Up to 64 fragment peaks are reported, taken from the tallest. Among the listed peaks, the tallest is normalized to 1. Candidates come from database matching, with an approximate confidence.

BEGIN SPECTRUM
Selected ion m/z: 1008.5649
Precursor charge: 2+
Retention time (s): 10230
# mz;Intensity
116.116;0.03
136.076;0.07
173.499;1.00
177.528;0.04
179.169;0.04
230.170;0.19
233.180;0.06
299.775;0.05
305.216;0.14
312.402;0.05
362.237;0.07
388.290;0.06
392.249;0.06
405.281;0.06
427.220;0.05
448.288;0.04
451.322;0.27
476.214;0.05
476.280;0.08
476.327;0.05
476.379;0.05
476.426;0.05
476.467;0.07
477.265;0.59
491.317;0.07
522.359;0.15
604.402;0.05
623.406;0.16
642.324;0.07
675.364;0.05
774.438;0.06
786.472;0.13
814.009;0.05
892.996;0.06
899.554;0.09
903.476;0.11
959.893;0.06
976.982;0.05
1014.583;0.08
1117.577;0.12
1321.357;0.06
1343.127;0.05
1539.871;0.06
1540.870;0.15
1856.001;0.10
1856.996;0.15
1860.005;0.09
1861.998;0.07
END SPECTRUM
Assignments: b2 = 477.265 | y1 = 451.322 | y3 = 623.406 | y2 = 522.359 | whole tag = 305.216 | y4 = 786.472 | b8 = 1117.577 | b6 = 903.476 | y5 = 899.554 | y6 = 1014.583 | immonium Y = 136.076 | b1 = 362.237 | y11 = 1539.871 | b5 = 774.438 | b4 = 675.364 | int. PTVE = 427.220
Suggested sequence: [TMTpro]-GN[Deamidated]PTVEVDLYTAK[TMTpro]
P(correct): 0.99
Close rivals: n/a
Error: +4.0 ppm
Explained intensity: 41%
Cleavages seen: 11 of 12
Stretches of unproven order: P3-T4

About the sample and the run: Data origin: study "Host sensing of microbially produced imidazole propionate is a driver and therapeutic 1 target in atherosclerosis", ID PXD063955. Taxonomy: Mus musculus. Cleavage enzyme: trypsin. The mass spectrometer used was Orbitrap Fusion, with HCD as the fragmentation method.